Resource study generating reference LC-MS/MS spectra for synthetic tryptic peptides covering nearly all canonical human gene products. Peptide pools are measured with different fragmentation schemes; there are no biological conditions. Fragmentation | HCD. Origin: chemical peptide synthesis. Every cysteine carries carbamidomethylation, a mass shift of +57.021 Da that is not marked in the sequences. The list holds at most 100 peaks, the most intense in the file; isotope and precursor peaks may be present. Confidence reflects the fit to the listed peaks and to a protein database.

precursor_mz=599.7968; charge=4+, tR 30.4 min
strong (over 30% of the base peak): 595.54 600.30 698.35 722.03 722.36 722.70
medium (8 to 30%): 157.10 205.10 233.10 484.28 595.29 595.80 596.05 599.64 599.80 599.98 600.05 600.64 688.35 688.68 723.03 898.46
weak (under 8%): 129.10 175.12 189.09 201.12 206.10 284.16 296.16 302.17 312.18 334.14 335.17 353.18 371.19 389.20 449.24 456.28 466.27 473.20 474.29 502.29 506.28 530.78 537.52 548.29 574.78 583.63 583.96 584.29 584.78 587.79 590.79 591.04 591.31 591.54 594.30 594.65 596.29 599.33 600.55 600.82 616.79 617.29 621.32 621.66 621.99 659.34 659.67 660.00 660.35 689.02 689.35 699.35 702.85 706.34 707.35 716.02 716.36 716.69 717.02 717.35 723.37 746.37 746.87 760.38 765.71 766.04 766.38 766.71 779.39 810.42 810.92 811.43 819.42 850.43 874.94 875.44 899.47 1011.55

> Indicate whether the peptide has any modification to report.
No.

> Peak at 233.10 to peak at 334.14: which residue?
Here the gap is 101.04, a match for threonine (T) with its residue mass of 101.05.

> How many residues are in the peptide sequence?
Residue count: 21.

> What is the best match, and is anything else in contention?
TMTSNLEKSSQEQLLDAAHHR, 0.99

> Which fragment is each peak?
722.36 y19^3+i
722.03 y19^3
722.70 y19^3+2i
595.54 precursor-NH3^4
595.80 precursor-NH3^4+i
595.29 precursor-H2O^4
205.10 a2
723.03 y19^3+3i
599.80 precursor^4
688.68 y18^3+i
233.10 b2
484.28 int. EQLL
688.35 y18^3
596.05 precursor-NH3^4+2i
600.05 precursor^4+i
689.02 y18^3+2i
371.19 int. EQL
766.04 y20^3+i
659.34 y11^2
765.71 y20^3
766.38 y20^3+2i
591.31 y5
706.34 y6
689.35 y18^3+3i
746.37 y13^2
473.20 int. SQEQ
353.18 int. EQL-H2O
189.09 int. TS
766.71 y20^3+3i
596.29 precursor-NH3^4+3i
296.16 y5^2
621.66 y16^3+i
621.32 y16^3
819.42 y7
874.94 y15^2
621.99 y16^3+2i
206.10 a2+i
334.14 b3
583.63 y15^3
746.87 y13^2+i
583.96 y15^3+i
702.85 y12^2
312.18 y2
175.12 y1
810.92 y14^2+i
530.78 y9^2
584.29 y15^3+2i
707.35 y6+i
449.24 y3
810.42 y14^2
875.44 y15^2+i

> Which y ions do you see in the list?
y1, y2, y3, y5, y6, y7, y9, y11, y12, y13, y14, y15, y16, y18, y19 and y20.

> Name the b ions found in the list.
b2 and b3.